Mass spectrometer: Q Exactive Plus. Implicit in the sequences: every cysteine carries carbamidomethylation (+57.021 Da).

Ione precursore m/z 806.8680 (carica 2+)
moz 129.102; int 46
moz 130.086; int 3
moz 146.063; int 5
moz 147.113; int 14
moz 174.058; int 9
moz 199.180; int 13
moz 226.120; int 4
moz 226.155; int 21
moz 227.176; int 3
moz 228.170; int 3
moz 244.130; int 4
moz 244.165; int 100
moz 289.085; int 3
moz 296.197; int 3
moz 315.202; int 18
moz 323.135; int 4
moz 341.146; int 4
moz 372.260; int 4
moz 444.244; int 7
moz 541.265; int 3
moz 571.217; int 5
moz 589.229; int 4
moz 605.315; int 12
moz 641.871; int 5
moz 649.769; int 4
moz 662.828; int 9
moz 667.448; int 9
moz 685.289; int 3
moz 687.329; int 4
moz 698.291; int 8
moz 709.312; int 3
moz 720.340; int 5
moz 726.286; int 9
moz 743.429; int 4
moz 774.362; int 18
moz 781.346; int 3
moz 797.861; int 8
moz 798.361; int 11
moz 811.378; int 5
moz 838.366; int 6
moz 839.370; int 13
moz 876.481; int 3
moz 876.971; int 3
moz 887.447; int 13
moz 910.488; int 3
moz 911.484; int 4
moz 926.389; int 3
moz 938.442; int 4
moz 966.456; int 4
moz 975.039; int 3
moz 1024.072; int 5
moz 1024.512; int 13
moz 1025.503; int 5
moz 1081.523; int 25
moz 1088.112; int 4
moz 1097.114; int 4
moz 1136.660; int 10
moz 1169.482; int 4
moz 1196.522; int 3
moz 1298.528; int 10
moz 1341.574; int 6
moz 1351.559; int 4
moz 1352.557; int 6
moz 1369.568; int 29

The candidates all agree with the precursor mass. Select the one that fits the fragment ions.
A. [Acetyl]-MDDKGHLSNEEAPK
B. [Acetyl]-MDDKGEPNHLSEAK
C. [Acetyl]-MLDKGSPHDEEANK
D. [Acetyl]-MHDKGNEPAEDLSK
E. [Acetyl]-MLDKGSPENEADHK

A, namely [Acetyl]-MDDKGHLSNEEAPK. Matches (b and y ions) = 23 for A, 11 for B, 4 for C, 3 for D and 3 for E.

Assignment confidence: 99%
Peak assignments: 147.113: y1+; 244.165: y2+; 315.202: y3+; 444.244: y4+; 687.329: y6+; 774.362: y7+; 887.447: y8+; 1024.512: y9+; 1081.523: y10+; 541.265: y10++; 605.315: y11++; 662.828: y12++; 720.340: y13++; 174.058: b1+; 289.085: b2+; 589.229: b5+; 726.286: b6+; 839.370: b7+; 1169.482: b10+; 1298.528: b11+; 649.769: b11++; 1369.568: b12+; 685.289: b12++; 129.102: y1-H2O+; 130.086: y1-NH3+; 226.155: y2-H2O+; 571.217: b5-H2O+; 1351.559: b12-H2O+; 146.063: a1+; 698.291: a6+; 811.378: a7+; 1341.574: a12+; 797.861: precursor-H2O++; 244.130: internal DK; 798.361: precursor-H2O++ isotope; 1025.503: y9+ isotope; 1352.557: b12-H2O+ isotope